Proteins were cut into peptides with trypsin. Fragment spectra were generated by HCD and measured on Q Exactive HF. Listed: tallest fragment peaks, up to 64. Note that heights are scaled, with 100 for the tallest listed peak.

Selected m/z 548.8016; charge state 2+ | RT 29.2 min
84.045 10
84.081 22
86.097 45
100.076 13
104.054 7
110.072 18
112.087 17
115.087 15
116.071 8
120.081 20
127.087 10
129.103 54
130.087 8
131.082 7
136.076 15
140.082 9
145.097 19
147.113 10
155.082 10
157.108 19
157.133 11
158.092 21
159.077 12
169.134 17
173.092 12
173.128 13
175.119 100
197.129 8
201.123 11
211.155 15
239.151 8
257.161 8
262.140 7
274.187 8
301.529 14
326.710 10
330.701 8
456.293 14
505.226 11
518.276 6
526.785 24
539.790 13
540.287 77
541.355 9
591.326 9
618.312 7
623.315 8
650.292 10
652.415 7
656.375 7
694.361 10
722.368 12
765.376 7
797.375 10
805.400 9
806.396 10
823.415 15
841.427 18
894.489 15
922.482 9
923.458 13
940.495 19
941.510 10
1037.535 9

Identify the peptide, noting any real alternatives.
RVFSTMTVR [99%]

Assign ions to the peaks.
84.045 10 ?
84.081 22 ?
86.097 45 ?
100.076 13 ?
104.054 7 imm. M
110.072 18 ?
112.087 17 imm. R-NH3
115.087 15 ?
116.071 8 ?
120.081 20 imm. F
127.087 10 ?
129.103 54 ?
130.087 8 ?
131.082 7 ?
136.076 15 ?
140.082 9 ?
145.097 19 ?
147.113 10 ?
155.082 10 ?
157.108 19 y1-H2O
157.133 11 ?
158.092 21 y1-NH3
159.077 12 ?
169.134 17 ?
173.092 12 ?
173.128 13 ?
175.119 100 y1
197.129 8 ?
201.123 11 ?
211.155 15 ?
239.151 8 b2-NH3
257.161 8 y2-NH3
262.140 7 ?
274.187 8 y2
301.529 14 ?
326.710 10 ?
330.701 8 ?
456.293 14 ?
505.226 11 ?
518.276 6 ?
526.785 24 ?
539.790 13 ?
540.287 77 precursor-NH3++
541.355 9 ?
591.326 9 b5
618.312 7 ?
623.315 8 ?
650.292 10 ?
652.415 7 ?
656.375 7 ?
694.361 10 y6
722.368 12 b6
765.376 7 ?
797.375 10 ?
805.400 9 b7-H2O
806.396 10 b7-NH3
823.415 15 b7
841.427 18 y7
894.489 15 a8
922.482 9 b8
923.458 13 ?
940.495 19 y8
941.510 10 ?
1037.535 9 ?

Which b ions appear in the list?
b5, b6, b7 and b8.